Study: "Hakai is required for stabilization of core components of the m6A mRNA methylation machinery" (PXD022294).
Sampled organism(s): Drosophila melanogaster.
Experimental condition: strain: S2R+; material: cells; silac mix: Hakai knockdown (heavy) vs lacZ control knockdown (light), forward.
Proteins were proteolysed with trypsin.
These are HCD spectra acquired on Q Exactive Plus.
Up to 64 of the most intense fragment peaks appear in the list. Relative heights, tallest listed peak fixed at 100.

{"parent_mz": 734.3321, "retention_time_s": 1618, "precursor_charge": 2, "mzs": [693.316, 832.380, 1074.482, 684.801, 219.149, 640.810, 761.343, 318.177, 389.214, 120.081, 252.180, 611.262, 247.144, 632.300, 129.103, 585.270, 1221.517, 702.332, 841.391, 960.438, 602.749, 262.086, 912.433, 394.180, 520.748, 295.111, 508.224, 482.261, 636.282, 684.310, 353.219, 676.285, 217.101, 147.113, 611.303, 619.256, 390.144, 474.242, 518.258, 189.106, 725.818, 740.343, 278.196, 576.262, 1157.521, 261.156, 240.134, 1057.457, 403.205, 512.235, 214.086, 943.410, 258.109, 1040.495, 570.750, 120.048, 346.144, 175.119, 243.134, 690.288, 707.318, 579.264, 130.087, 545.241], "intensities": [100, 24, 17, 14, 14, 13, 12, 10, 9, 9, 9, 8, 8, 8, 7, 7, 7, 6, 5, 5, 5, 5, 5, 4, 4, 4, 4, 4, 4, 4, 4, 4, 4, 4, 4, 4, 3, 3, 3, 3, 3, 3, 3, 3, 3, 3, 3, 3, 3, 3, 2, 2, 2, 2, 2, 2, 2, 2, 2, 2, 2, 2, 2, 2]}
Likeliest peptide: VFM[Oxidation]NQAENEAGNK
How sure: 0.99
Calculated monoisotopic mass: 1466.6460 Da; Mass error: +2.5 ppm; Explained intensity: 53%; Bond coverage: 12 of 12; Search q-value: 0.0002; Stretches of unproven order: none
Matched peaks:
832.380 → y8+
1074.482 → y10+
684.801 → y12++
219.149 → a2+
761.343 → y7+
318.177 → y3+
389.214 → y4+
120.081 → F immonium
611.262 → y11++
247.144 → b2+
632.300 → y6+
129.103 → y1-H2O+
1221.517 → y11+
702.332 → p-CH4SO++
960.438 → y9+
602.749 → y11-NH3++
262.086 → internal-M[Oxidation]N
394.180 → b3+
295.111 → internal-FM[Oxidation]
508.224 → b4+
636.282 → b5+
676.285 → y12-NH3++
147.113 → y1+
619.256 → b5-NH3+
390.144 → internal-M[Oxidation]NQ
518.258 → y5+
725.818 → p-NH3++
1157.521 → y11-CH4SO+
261.156 → y2+
1057.457 → y10-NH3+
943.410 → y9-NH3+
258.109 → internal-EAG
690.288 → b6-NH3+
707.318 → b6+
579.264 → y11-CH4SO++
130.087 → y1-NH3+